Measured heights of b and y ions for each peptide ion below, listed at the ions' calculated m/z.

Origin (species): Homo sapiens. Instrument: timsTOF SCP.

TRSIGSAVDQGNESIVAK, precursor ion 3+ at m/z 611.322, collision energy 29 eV
317.22	730	y3
444.23	695	b9 2+
602.33	539	b6
646.38	417	y6
673.36	652	b7
760.42	434	y7
772.43	686	b8
817.44	999	y8
887.46	938	b9
945.50	495	y9
1060.53	261	y10

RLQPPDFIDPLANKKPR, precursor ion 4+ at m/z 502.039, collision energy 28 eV
398.25	890	b3
462.29	999	y8 2+
576.35	622	y10 2+
642.40	340	y5
649.88	702	y11 2+
707.38	579	b6
707.40	434	y12 2+
713.44	680	y6
826.53	470	y7
854.45	326	b7
923.58	746	y8
1038.61	579	y9

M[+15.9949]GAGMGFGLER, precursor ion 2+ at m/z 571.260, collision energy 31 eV
276.10	477	b3
304.16	888	y2
333.12	783	b4
417.25	431	y3
464.16	490	b5
474.27	751	y4
521.18	633	b6
621.34	738	y5
678.36	999	y6
809.40	627	y7
866.42	927	y8
937.46	327	y9
967.40	124	b10
994.48	359	y10

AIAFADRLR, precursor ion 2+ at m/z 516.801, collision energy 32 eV
256.17	310	b3
630.37	999	y5
745.40	610	b7
777.44	495	y6
848.47	619	y7

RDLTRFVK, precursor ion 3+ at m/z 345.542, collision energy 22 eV
272.14	488	b2
321.69	895	b5 2+
385.22	775	b3
393.25	695	y3
395.22	983	b6 2+
444.76	999	b7 2+
486.27	464	b4
650.40	352	y5

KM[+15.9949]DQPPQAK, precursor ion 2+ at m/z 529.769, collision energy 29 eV
346.21	123	y3
391.16	856	b3
443.26	772	y4
519.22	578	b4
540.31	999	y5
616.28	260	b5
668.37	305	y6
783.40	525	y7
841.39	357	b7
912.42	344	b8
930.43	298	y8

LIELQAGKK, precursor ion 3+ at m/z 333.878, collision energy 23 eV
332.23	581	y3
356.22	775	b3
387.23	937	y7 2+
403.27	635	y4
531.32	743	y5
644.41	999	y6
773.45	767	y7

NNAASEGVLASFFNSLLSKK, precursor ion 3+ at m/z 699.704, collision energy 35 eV
229.09	684	b2
300.13	999	b3
371.17	407	b4
458.20	154	b5
475.32	515	y4
542.31	960	y9 2+
588.41	353	y5
621.35	707	y11 2+
644.26	85	b7
675.44	476	y6
743.33	461	b8
789.48	430	y7
863.97	983	y16 2+
899.49	753	y17 2+
936.55	277	y8
1354.77	238	y12

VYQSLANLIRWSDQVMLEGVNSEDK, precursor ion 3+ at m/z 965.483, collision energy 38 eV
391.20	617	b3
439.20	842	y8 2+
478.23	637	b4
591.31	646	b5
837.93	940	b14 2+
946.94	88	y16 2+
1102.56	578	b19 2+
1152.57	999	y20 2+
1209.11	705	y21 2+
1398.19	696	y24 2+

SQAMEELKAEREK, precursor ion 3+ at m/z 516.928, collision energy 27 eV
316.67	502	y5 2+
501.78	497	y8 2+
561.30	251	y4
566.30	598	y9 2+
631.82	999	y10 2+
632.34	365	y5
667.34	543	y11 2+
731.37	379	y12 2+
760.43	123	y6
873.52	91	y7

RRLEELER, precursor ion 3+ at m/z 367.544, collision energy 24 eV
278.17	865	b4 2+
304.16	999	y2
342.69	887	b5 2+
394.71	992	y6 2+
399.24	485	b6 2+
417.25	686	y3
472.76	768	y7 2+
546.29	827	y4
555.34	671	b4
675.33	470	y5
788.41	634	y6

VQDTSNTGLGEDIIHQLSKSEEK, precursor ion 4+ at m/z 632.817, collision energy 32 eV
228.13	644	b2
343.16	710	b3
405.20	792	y3
444.21	954	b4
531.24	688	b5
543.28	673	y9 2+
599.82	311	y10 2+
620.32	622	y5
645.28	325	b6
656.37	673	y11 2+
707.36	622	y6
713.88	991	y12 2+
746.33	688	b7
778.40	999	y13 2+
803.35	599	b8
806.91	977	y14 2+
820.44	429	y7
863.45	829	y15 2+
891.97	755	y16 2+
911.45	67	b17 2+
916.44	444	b9
942.49	747	y17 2+
948.50	562	y8
1043.03	400	y19 2+
1085.56	252	y9
1198.64	444	y10